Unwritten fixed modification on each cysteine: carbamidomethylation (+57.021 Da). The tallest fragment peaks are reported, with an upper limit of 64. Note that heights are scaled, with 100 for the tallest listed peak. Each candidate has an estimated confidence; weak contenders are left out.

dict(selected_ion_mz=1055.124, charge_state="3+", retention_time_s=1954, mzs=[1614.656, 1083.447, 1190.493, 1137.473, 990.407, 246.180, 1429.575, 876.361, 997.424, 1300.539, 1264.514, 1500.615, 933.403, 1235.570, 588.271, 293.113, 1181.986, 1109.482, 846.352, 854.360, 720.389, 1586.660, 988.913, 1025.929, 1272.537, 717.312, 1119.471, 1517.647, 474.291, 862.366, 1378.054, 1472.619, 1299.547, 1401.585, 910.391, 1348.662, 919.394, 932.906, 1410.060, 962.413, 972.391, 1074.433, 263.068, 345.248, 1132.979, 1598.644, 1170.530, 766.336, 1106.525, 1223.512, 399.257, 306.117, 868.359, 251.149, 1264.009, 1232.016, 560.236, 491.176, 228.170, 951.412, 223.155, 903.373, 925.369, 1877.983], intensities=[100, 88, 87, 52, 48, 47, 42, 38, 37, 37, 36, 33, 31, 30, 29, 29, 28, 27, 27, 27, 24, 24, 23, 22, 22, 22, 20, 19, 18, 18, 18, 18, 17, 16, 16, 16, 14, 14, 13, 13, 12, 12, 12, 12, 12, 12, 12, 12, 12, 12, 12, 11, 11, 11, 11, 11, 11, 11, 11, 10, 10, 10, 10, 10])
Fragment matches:
y2: 246.180
y3: 345.248
y4: 474.291
y10: 1170.530
b5: 588.271
b6: 717.312
b7: 846.352
b8: 903.373
b9: 990.407
b10: 1137.473
b11: 1300.539
b12: 1429.575
b13: 1500.615
b14: 1614.656
b15²⁺: 876.361
b16²⁺: 932.906
b17²⁺: 997.424
b18²⁺: 1025.929
b19²⁺: 1083.447
b20²⁺: 1132.979
b21²⁺: 1190.493
b22²⁺: 1264.009
b24²⁺: 1410.060
y2-H2O: 228.170
y6-CH4SO: 720.389
y10-CH4SO: 1106.525
y11-CH4SO: 1235.570
y12-CH4SO: 1348.662
b9-H2O: 972.391
b10-H2O: 1119.471
b10-H2O²⁺: 560.236
b17-NH3²⁺: 988.913
b19-H2O²⁺: 1074.433
b21-NH3²⁺: 1181.986
a9: 962.413
a10: 1109.482
a11: 1272.537
a12: 1401.585
a13: 1472.619
a14: 1586.660
HL-CO internal: 223.155
HL internal: 251.149
DM[+15.9949] internal: 263.068
YE internal: 293.113
Peptide: STQRDEEGSFYEANHLEGDVDM[+15.9949]YEVVK (near certain, 99%)
Matched intensity: 79% | Bond coverage: 21 of 26 | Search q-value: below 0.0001 | Protein: Mannonate dehydratase (uxuA, A5FC71) | Protein's organism: Flavobacterium johnsoniae | Neutral mass: 3162.350 Da

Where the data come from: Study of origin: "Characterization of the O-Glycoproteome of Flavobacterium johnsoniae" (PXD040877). The sample was prepared from Flavobacterium johnsoniae UW101. The sample: strain: UW101; material: soluble fraction; extract: SDS-PAGE gel bands, trypsin digest. enzyme=trypsin. Data were collected on Orbitrap Fusion Lumos.